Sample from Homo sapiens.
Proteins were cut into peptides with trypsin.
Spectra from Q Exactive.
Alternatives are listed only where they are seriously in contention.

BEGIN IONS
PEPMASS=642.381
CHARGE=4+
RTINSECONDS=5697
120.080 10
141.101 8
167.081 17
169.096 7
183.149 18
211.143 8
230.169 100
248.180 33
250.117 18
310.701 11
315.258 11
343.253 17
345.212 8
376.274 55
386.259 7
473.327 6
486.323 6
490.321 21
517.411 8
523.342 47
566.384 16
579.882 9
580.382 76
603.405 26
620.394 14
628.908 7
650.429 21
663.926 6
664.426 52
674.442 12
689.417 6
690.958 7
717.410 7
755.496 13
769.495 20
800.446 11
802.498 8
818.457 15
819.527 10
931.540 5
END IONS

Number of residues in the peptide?
16 amino acid residues.

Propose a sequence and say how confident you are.
[+229.1629]-IFLAQK[+229.1629]PAPLLES[+79.9663]PFK[+229.1629] (near certain, 99%)

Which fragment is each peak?
376.274 [y1], 523.342 [y2], 620.394 [y3], 310.701 [y3 2+], 343.253 [b1], 490.321 [b2], 603.405 [b3], 674.442 [b4], 802.498 [b5], 580.382 [b6 2+], 628.908 [b7 2+], 664.426 [b8 2+], 769.495 [b10 2+], 689.417 [y4-H3PO4], 345.212 [y4-H3PO4 2+], 818.457 [y5-H3PO4], 931.540 [y6-H3PO4], 315.258 [a1], 141.101 [int PA-CO], 169.096 [int PA], 183.149 [int PL-CO], 211.143 [int PL], 486.323 [int QK[+229.1629]], 120.080 [imm. F], 230.169 [tag ion]

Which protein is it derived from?
AP-3 complex subunit beta-1 (AP3B1, O00203), residues 597 to 612.

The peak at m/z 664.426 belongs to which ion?
Ion: b8 2+. m/z: 664.426. Corresponds to the first 8 residues (IFLAQKPA), charge 2+.

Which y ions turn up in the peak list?
y1, y2 and y3.

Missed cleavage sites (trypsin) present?
No.